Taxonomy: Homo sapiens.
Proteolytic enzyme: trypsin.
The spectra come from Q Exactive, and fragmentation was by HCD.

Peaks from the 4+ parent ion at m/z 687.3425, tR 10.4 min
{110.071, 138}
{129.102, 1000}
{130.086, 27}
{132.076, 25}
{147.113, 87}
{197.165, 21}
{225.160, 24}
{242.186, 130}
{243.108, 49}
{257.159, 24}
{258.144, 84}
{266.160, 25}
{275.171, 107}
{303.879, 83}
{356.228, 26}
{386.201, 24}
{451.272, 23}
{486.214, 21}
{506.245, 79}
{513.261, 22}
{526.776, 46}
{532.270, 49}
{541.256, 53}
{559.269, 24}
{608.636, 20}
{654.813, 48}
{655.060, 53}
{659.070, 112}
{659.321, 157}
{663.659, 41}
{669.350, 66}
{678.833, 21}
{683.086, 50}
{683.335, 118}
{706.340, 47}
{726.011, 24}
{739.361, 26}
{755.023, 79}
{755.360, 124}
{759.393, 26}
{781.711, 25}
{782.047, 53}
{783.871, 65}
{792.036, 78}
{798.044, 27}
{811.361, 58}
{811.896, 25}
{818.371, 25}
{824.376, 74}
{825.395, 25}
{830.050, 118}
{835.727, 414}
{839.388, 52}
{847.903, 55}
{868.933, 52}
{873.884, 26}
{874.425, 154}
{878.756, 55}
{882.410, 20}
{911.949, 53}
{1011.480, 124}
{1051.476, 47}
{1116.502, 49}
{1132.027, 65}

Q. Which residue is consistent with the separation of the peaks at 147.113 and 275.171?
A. A difference of 128.058 is observed; it matches glutamine (Q), residue mass 128.059.

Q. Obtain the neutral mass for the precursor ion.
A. A neutral mass of 2745.341 Da follows from (m/z − 1.00728) × 4.

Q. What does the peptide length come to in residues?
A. It contains 23 residues.

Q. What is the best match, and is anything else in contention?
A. {"LKNQSESHKQAQENLHDQVQEQK": "99%"}

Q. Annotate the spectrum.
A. 147.113 y1+; 275.171 y2+; 532.270 y4+; 759.393 y6+; 874.425 y7+; 1011.480 y8+; 506.245 y8++; 783.871 y13++; 847.903 y14++; 911.949 y15++; 726.011 y18+++; 1132.027 y19++; 755.023 y19+++; 835.727 y21+++; 659.070 y22++++; 242.186 b2+; 356.228 b3+; 526.776 b9++; 811.896 b14++; 781.711 b20+++; 129.102 y1-H2O+; 130.086 y1-NH3+; 257.159 y2-H2O+; 258.144 y2-NH3+; 386.201 y3-H2O+; 739.361 y12-H2O++; 839.388 y14-NH3++; 225.160 b2-NH3+; 683.335 b6-NH3+; 683.086 precursor-NH3++++; 243.108 internal-NQ; 266.160 internal-HK; 110.071 imm H; 659.321 y22++++ iso1; 755.360 y19+++ iso1; 782.047 b20+++ iso1